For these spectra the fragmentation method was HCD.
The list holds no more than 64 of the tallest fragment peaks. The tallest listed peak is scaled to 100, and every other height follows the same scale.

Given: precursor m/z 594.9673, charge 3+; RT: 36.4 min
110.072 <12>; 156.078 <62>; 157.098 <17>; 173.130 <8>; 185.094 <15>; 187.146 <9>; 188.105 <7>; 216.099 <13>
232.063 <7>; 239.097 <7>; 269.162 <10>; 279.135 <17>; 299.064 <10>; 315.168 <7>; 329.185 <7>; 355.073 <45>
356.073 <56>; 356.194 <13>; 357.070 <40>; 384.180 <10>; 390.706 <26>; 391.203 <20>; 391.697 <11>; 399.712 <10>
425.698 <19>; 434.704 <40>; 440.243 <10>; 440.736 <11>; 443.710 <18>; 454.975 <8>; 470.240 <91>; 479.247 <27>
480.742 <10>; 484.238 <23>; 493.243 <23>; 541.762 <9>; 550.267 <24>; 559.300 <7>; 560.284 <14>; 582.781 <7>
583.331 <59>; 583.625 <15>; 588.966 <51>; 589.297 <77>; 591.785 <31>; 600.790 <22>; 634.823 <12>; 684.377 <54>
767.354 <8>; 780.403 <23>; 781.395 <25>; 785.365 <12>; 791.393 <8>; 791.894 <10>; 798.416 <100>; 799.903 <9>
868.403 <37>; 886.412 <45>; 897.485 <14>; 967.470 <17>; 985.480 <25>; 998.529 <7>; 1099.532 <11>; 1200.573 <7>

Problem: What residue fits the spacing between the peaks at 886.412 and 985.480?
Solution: That is a gap of 99.068, so it matches valine (V) (residue mass 99.068).

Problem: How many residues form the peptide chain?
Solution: The peptide is 16 residues long.

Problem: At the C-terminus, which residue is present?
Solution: Histidine, H.

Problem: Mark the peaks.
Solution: {"y1 +H": 156.078, "y2 +I": 269.162, "y3 +S": 356.194, "y4 +N": 470.240, "y6 +TI": 684.377, "y7 +N": 798.416, "y7 2+": 399.712, "y8 +V": 897.485, "y9 +T": 998.529, "y14 2+": 799.903, "b2 +SP": 185.094, "b7": 785.365, "b8 +T": 886.412, "b8 2+": 443.710, "b9 +V": 985.480, "b9 2+": 493.243, "b10 +N": 1099.532, "b10 2+": 550.267, "b11 +T": 1200.573, "b11 2+": 600.790, "y7-H2O": 780.403, "y7-NH3": 781.395, "y7-H2O 2+": 390.706, "y7-NH3 2+": 391.203, "y8-H2O 2+": 440.243, "y8-NH3 2+": 440.736, "y14-NH3 2+": 791.393, "b7-H2O": 767.354, "b7-H2O 2+": 384.180, "b8-H2O": 868.403, "b8-H2O 2+": 434.704, "b9-H2O": 967.470, "b9-H2O 2+": 484.238, "b11-H2O 2+": 591.785, "a2": 157.098, "prec-H2O 3+": 588.966, "prec-NH3 3+": 589.297, "NT-CO internal": 188.105, "NT internal": 216.099, "TVN internal": 315.168, "NTI internal": 329.185, "imm. H": 110.072, "y14-NH3 2+ iso1": 791.894}

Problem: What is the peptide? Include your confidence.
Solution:
1. SPFNHTTTVNTINSIH 99%